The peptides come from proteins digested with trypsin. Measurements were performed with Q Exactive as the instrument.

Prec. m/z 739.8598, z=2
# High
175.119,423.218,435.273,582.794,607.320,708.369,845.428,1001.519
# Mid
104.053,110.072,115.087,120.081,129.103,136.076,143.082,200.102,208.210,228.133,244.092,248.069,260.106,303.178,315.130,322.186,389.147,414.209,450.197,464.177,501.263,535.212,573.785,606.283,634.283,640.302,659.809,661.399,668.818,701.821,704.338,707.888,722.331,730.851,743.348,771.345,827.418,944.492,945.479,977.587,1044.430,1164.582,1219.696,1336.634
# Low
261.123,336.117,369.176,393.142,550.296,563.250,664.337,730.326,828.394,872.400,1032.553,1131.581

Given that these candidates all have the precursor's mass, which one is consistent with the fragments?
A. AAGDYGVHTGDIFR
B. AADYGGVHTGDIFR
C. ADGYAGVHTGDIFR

A: AAGDYGVHTGDIFR. A count of matched b and y ions gives 25 for A, 20 for B and 18 for C.

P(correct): 99%
Annotation: y(1) +R at 175.119; y(2) +F at 322.186; y(3) +I at 435.273; y(4) +D at 550.296; y(5) +G at 607.320; y(6) +T at 708.369; y(7) +H at 845.428; y(7)++ at 423.218; y(8) +V at 944.492; y(9) +G at 1001.519; y(9)++ at 501.263; y(10) +Y at 1164.582; y(10)++ at 582.794; y(11)++ +D at 640.302; y(12) +G at 1336.634; y(12)++ at 668.818; y(13)++ +A at 704.338; b(2) +AA at 143.082; b(3) +G at 200.102; b(4) +D at 315.130; b(6) +YG at 535.212; b(7) +V at 634.283; b(8) +H at 771.345; b(9) +T at 872.400; b(11) +GD at 1044.430; y(7)-H2O at 827.418; y(7)-NH3 at 828.394; y(7)-H2O++ at 414.209; y(10)-H2O++ at 573.785; y(12)-H2O++ at 659.809; a(2) at 115.087; a(8) at 743.348; precursor-H2O++ at 730.851; int AGD at 244.092; int GDY at 336.117; int GDYG at 393.142; Imm-H at 110.072; Imm-F at 120.081; Imm-Y at 136.076